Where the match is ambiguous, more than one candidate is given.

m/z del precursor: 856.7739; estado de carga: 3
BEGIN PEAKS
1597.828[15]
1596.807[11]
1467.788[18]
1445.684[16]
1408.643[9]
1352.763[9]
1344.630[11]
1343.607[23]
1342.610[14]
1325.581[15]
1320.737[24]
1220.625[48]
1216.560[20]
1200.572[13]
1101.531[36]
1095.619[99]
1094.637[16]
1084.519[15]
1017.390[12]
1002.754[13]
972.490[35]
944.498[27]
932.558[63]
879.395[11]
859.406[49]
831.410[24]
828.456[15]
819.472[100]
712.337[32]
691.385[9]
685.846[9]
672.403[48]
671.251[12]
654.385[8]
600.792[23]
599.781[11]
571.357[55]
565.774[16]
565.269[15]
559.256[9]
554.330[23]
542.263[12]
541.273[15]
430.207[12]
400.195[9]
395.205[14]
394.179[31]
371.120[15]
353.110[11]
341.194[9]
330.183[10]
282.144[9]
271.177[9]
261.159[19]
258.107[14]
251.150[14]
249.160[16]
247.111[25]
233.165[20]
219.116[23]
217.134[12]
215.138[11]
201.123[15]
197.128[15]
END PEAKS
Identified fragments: {"y5+": 571.357, "y6+ +T": 672.403, "y7+ +F": 819.472, "y8+ +L": 932.558, "y9+ +Y": 1095.619, "y12+ +GSI": 1352.763, "y13+ +N(deam)": 1467.788, "y21++": 1220.625, "b3+ +QDR": 400.195, "b6+ +PSQ": 712.337, "b7+ +F": 859.406, "b7++": 430.207, "b8+ +I": 972.490, "b9+ +E": 1101.531, "b10+ +N(deam)": 1216.560, "y2-NH3+": 271.177, "y5-NH3+": 554.330, "b9-H2O++": 542.263, "b10-H2O++": 599.781, "b12-H2O+": 1342.610, "a7+": 831.410, "a8+": 944.498, "SI internal": 201.123, "FI-CO internal": 233.165, "FI internal": 261.159, "RPS internal": 341.194}
Top hit: QDRPSQFIEN(deam)GSIYLFTPSVLR
Probability correct: 99%
Could also be: nothing close
Mods: deamidation on N10; Calculated monoisotopic mass: 2567.3020 Da; Error: -0.8 ppm; Share of listed intensity explained: 60%; Bond coverage: 12 of 21; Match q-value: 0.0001; Source protein: Acylneuraminate cytidylyltransferase (neuA, Q8KDA1); Measured neutral mass: 2567.300 Da

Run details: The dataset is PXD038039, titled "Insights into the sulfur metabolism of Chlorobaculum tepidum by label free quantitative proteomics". The biological source of the sample is Chlorobaculum tepidum TLS. Recorded for this sample: material: whole cell lysate; time: 20 hours post incubation. The proteins underwent trypsin digestion. MS/MS fragmentation: HCD.